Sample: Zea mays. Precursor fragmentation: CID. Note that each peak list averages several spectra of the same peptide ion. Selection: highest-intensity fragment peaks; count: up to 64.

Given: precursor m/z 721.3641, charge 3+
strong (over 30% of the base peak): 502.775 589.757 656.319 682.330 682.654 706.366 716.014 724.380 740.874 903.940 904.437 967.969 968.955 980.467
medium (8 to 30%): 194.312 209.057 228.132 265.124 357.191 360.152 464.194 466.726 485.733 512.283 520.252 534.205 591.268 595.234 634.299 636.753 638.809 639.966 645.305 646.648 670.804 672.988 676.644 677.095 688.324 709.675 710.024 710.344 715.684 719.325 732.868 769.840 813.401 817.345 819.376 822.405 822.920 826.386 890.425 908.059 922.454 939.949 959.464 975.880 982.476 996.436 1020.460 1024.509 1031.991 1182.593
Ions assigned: 980.467 -> y(8) | 740.874 -> y(12)++ | 822.405 -> y(13)++ | 903.940 -> y(14)++ | 967.969 -> y(15)++ | 1031.991 -> y(16)++ | 688.324 -> y(16)+++ | 228.132 -> b(2) | 819.376 -> b(6) | 466.726 -> b(7)++ | 1182.593 -> b(9) | 656.319 -> b(10)++ | 826.386 -> b(13)++ | 890.425 -> b(14)++ | 939.949 -> b(15)++ | 813.401 -> y(13)-H2O++ | 959.464 -> y(15)-NH3++ | 715.684 -> parent-NH3+++ | 464.194 -> int(YYH) | 822.920 -> y(13)++ iso1 | 904.437 -> y(14)++ iso1
Hits:
1. VQQYYHILHEQPDQVHK [0.99]
PTMs: none
Elemental formula: C98H144N28O28
Theoretical neutral mass: 2161.0705 Da
Bonds covered: 12 of 16